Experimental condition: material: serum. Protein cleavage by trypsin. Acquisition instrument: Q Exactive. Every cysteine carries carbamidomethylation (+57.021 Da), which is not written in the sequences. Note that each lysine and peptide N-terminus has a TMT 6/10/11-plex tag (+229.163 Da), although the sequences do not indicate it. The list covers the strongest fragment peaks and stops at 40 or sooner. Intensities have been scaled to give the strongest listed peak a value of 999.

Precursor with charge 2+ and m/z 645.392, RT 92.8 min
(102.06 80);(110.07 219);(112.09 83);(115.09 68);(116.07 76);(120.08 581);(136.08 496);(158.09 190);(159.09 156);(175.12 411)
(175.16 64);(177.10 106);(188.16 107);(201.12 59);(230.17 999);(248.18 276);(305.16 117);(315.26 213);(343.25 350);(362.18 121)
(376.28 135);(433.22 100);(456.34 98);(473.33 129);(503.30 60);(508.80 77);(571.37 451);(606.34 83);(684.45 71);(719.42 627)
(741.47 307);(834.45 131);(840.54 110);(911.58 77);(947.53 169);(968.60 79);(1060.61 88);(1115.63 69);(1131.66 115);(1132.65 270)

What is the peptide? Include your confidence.
LIDIGVAGFR (prob. 99%)

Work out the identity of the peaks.
112.09 = imm. R-NH3, 120.08 = imm. F, 158.09 = y1-NH3, 175.12 = y1, 230.17 = cleaved tag, 305.16 = y2-NH3, 315.26 = a1, 343.25 = b1, 362.18 = y3-NH3, 433.22 = y4-NH3, 456.34 = b2, 571.37 = b3, 606.34 = y6, 684.45 = b4, 719.42 = y7, 741.47 = b5, 834.45 = y8, 840.54 = b6, 911.58 = b7, 947.53 = y9, 968.60 = b8

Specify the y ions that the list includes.
y1, y6, y7, y8 and y9.

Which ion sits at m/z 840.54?
At m/z 840.54: b6, corresponding to the first 6 residues (LIDIGV), charge 1+.